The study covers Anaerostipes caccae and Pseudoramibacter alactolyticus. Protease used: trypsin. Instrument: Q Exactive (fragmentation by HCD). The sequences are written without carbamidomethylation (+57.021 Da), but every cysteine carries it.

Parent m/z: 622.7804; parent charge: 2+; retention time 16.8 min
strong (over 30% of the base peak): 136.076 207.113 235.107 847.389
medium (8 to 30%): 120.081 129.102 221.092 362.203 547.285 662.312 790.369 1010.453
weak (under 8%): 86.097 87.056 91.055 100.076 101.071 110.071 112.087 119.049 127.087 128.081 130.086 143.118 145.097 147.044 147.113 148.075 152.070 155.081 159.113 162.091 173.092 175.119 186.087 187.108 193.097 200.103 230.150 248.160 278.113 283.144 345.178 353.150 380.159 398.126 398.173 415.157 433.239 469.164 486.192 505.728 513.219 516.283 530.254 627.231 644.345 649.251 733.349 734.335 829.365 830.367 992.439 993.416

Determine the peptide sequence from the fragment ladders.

The precursor at m/z 622.7804 with charge 2+ has a neutral mass of 1243.546 Da.

Beginning at water plus a proton (19.018), read the y ions from the C-terminus:
y1 147.113: +128.095 = K
y2 248.160: +101.047 = T
y3 362.203: +114.043 = N
y4 433.239: +71.036 = A
y5 547.285: +114.046 = N
y6 662.312: +115.027 = D
y7 733.349: +71.037 = A
y8 790.369: +57.020 = G
y9 847.389: +57.020 = G
y10 1010.453: +163.064 = Y
MH+ minus the last y ion: 234.10 = possibly A + Y, or F + S, or H + P (order not shown)

b series from the N-terminal end, starting value H+ (1.007):
b2 235.107: +234.100 = possibly A + Y, or F + S, or H + P (order not shown)
b3 398.173: +163.066 = Y

Result: <gap 234.100>YGGADNANTK, incomplete where a mass is shown.

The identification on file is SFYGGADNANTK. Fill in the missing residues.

234.100: SF, 234.100 by calculation
Peptide mass: 1243.547 Da (calculated).

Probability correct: 0.99
What each peak is:
207.113: a2
136.076: imm(Y)
847.389: y9
235.107: b2
1010.453: y10
790.369: y8
120.081: imm(F)
129.102: y1-H2O
547.285: y5
221.092: int(YG)
362.203: y3
662.312: y6
733.349: y7
433.239: y4
147.113: y1
87.056: imm(N)
193.097: int(YG-CO)
830.367: y9-NH3
278.113: int(YGG)
248.160: y2
130.086: y1-NH3
345.178: y3-NH3
186.087: int(NA)
505.728: y10 2+
992.439: y10-H2O
398.173: b3
380.159: b3-H2O
230.150: y2-H2O
530.254: y5-NH3
415.157: int(DNAN)